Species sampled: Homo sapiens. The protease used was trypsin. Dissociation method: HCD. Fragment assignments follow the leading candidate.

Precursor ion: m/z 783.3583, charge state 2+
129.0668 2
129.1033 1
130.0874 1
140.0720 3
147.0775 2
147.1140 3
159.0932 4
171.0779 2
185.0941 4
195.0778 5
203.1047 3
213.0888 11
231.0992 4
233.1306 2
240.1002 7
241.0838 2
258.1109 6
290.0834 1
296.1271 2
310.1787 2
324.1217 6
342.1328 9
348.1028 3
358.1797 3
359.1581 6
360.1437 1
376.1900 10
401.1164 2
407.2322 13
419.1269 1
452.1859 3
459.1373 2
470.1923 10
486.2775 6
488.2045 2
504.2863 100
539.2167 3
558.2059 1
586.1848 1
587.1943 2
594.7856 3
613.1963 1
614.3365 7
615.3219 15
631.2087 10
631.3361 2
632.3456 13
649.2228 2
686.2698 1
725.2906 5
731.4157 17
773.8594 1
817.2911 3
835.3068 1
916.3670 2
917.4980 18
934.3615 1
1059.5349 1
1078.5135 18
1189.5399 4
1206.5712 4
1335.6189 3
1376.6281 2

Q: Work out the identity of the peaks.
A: 147.1140 y1 | 310.1787 y2 | 407.2322 y3 | 504.2863 y4 | 632.3456 y5 | 731.4157 y6 | 917.4980 y7 | 1206.5712 y9 | 1335.6189 y10 | 231.0992 b2 | 360.1437 b3 | 649.2228 b5 | 835.3068 b6 | 934.3615 b7 | 129.1033 y1-H2O | 130.0874 y1-NH3 | 486.2775 y4-H2O | 615.3219 y5-NH3 | 1189.5399 y9-NH3 | 213.0888 b2-H2O | 342.1328 b3-H2O | 631.2087 b5-H2O | 817.2911 b6-H2O | 916.3670 b7-H2O | 203.1047 a2 | 290.0834 int. Q[+0.9840]C[+57.0215] | 358.1797 int. PPY | 401.1164 int. EQ[+0.9840]C[+57.0215]-H2O | 419.1269 int. EQ[+0.9840]C[+57.0215] | 159.0932 immonium W

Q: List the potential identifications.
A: ETEQ[+0.9840]C[+57.0215]WVQPPYK (confidence 99%)

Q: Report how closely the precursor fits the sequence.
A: Using the theoretical m/z of 783.3507, one obtains an error of +9.7 ppm.